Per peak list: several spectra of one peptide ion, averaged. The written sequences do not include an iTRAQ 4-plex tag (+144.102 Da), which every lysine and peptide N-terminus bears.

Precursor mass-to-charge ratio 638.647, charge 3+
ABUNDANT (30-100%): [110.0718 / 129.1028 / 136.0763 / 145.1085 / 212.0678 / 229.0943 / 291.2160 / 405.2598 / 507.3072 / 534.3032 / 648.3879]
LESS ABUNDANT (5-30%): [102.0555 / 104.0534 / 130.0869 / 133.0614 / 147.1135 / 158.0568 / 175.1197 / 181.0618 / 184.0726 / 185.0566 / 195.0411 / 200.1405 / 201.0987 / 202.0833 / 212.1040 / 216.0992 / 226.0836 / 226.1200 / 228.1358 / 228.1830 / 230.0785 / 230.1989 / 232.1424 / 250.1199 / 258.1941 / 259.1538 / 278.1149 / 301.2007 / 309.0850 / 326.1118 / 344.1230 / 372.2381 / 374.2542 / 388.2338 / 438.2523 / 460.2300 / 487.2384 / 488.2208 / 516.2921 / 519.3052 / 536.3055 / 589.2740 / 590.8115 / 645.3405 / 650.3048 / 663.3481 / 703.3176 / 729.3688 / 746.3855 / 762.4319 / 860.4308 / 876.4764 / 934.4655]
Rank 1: INYINNNNM[Oxidation]EENK (prob. 0.99)
Molecular formula: C74[13C]6H128N22[15N]2O28S
Calculated monoisotopic mass: 1912.9193 Da
Intensity explained: 58%
Residues the ladder does not order: Y3-I4, N7-M9
Fragment assignments:
mz,ion
291.2160,y1
136.0763,Imm-Y
405.2598,y2
145.1085,intact tag
534.3032,y3
507.3072,a3
229.0943,int NN
648.3879,b4
372.2381,b2
663.3481,y4
516.2921,y3-H2O
762.4319,b5
388.2338,y2-NH3
645.3405,y4-H2O
258.1941,b1
228.1358,int IN
200.1405,int IN-CO
250.1199,int NY-CO
102.0555,Imm-E
278.1149,int NY
746.3855,y5-CH4SO
230.1989,a1
876.4764,b6
104.0534,Imm-M
201.0987,int NN-CO
860.4308,y6-CH4SO

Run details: Sample species: Plasmodium falciparum. The data were collected using HCD fragmentation.